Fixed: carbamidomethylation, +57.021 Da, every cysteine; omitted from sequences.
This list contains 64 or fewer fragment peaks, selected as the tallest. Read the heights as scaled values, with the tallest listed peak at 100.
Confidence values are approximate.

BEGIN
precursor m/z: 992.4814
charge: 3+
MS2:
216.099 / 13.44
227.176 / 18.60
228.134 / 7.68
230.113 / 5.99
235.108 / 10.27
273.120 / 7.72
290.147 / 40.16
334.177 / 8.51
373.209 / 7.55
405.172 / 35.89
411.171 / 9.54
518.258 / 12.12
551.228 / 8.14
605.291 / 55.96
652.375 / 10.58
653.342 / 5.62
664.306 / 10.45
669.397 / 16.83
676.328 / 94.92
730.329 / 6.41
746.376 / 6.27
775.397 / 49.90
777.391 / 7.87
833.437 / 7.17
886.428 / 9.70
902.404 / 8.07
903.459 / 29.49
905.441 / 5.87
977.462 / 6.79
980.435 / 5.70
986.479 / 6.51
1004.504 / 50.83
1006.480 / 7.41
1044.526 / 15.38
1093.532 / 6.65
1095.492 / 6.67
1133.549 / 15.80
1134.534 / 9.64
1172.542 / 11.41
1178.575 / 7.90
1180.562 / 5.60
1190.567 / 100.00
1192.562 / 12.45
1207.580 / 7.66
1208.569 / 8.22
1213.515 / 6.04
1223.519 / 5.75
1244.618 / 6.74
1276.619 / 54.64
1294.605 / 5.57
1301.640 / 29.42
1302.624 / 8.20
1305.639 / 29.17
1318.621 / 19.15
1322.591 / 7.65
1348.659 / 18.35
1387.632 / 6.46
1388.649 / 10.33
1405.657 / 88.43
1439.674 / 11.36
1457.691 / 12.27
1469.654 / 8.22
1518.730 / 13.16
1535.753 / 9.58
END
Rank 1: LLITNNPYDYSYISQGETQVASIDDR
Probability: 99%
Runners-up: -
Elemental formula: C130H199N33O47 | Calculated monoisotopic mass: 2974.4196 Da | Backbone bonds with an ion: 16 of 25 | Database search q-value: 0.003 | Protein match: Slow myosin heavy chain 2 (smyhc2, B6IDE1) | Position in protein: 301-326 | Organism: Danio rerio | Measured neutral mass: 2974.422 Da | Specificity: one end was not made by the enzyme
Labelled peaks:
290.147	y2
405.172	y3
518.258	y4
605.291	y5
676.328	y6
775.397	y7
903.459	y8
1004.504	y9
1133.549	y10
1190.567	y11
1318.621	y12
1405.657	y13
1518.730	y14
227.176	b2
669.397	b6
1044.526	b9
1457.691	b12
273.120	y2-NH3
886.428	y8-NH3
1172.542	y11-H2O
1387.632	y13-H2O
1388.649	y13-NH3
652.375	b6-NH3
1276.619	b11-H2O
1439.674	b12-H2O
986.479	precursor-H2O^3
216.099	int(TN)
228.134	int(QV)
230.113	int(TQ)

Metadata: Organism of origin: Danio rerio. Sample conditions: material: regenerating mandible tissue. Enzymatic digestion was performed using trypsin. MS used: Q Exactive HF. Processing: isotope clusters collapsed and converted to charge 1; other peaks left as measured.